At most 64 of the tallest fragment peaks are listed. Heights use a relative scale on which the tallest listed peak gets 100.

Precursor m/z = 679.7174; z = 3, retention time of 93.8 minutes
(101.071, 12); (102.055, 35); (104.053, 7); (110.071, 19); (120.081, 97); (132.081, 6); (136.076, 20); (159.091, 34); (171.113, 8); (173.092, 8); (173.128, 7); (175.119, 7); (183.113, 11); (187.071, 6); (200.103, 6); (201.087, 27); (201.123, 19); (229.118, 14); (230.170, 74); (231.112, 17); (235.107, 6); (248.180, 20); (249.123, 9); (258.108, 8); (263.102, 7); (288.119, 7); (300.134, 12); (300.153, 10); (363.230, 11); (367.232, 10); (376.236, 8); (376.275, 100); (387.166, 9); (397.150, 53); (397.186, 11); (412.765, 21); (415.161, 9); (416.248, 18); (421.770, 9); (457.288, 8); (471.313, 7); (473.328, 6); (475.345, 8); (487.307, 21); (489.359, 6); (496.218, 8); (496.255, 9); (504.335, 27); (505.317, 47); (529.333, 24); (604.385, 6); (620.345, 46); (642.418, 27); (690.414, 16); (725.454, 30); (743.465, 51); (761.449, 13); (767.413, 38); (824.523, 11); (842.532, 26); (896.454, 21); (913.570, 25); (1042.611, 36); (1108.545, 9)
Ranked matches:
* [TMT6plex]-WLLTVAEVEFDEK[TMT6plex] (99%)
PTMs: a TMT 6/10/11-plex tag on the N-terminus and a TMT 6/10/11-plex tag on K13 | Elemental formula: C90[13C]8H151N17[15N]2O27 | Error: +3.3 ppm | Explained intensity: 68% | Backbone bonds with an ion: 12 of 12 | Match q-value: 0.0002 | Protein: Glutathione S-transferase (LOC100707162, A0A669EXM3) | Protein positions: 107-119 | Taxon: Oreochromis niloticus | Measured neutral mass: 2036.130 Da | Residues the ladder does not order: none
Peak identities:
(101.071, 12) [unknown]; (102.055, 35) [imm. E]; (104.053, 7) [unknown]; (110.071, 19) [unknown]; (120.081, 97) [imm. F]; (132.081, 6) [unknown]; (136.076, 20) [unknown]; (159.091, 34) [imm. W]; (171.113, 8) [int(VA)]; (173.092, 8) [int(AE-CO)]; (173.128, 7) [int(TV-CO)]; (175.119, 7) [unknown]; (183.113, 11) [int(TV-H2O)]; (187.071, 6) [unknown]; (200.103, 6) [unknown]; (201.087, 27) [int(AE)]; (201.123, 19) [int(TV)]; (229.118, 14) [int(EV)]; (230.170, 74) [intact tag]; (231.112, 17) [unknown]; (235.107, 6) [int(FD-CO)]; (248.180, 20) [unknown]; (249.123, 9) [unknown]; (258.108, 8) [unknown]; (263.102, 7) [int(FD)]; (288.119, 7) [unknown]; (300.134, 12) [unknown]; (300.153, 10) [int(VAE)]; (363.230, 11) [unknown]; (367.232, 10) [unknown]; (376.236, 8) [unknown]; (376.275, 100) [y1]; (387.166, 9) [unknown]; (397.150, 53) [unknown]; (397.186, 11) [unknown]; (412.765, 21) [unknown]; (415.161, 9) [unknown]; (416.248, 18) [b1]; (421.770, 9) [unknown]; (457.288, 8) [unknown]; (471.313, 7) [unknown]; (473.328, 6) [unknown]; (475.345, 8) [unknown]; (487.307, 21) [y2-H2O]; (489.359, 6) [unknown]; (496.218, 8) [unknown]; (496.255, 9) [unknown]; (504.335, 27) [unknown]; (505.317, 47) [y2]; (529.333, 24) [b2]; (604.385, 6) [unknown]; (620.345, 46) [y3]; (642.418, 27) [b3]; (690.414, 16) [unknown]; (725.454, 30) [b4-H2O]; (743.465, 51) [b4]; (761.449, 13) [unknown]; (767.413, 38) [y4]; (824.523, 11) [b5-H2O]; (842.532, 26) [b5]; (896.454, 21) [y5]; (913.570, 25) [b6]; (1042.611, 36) [b7]; (1108.545, 9) [unknown]

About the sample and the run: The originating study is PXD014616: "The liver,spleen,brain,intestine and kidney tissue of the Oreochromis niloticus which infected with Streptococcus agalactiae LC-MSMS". Taxonomy: Oreochromis niloticus niloticus. Recorded for this sample: fraction: 10. Proteolysis: trypsin. Spectra from Q Exactive, fragmentation method HCD.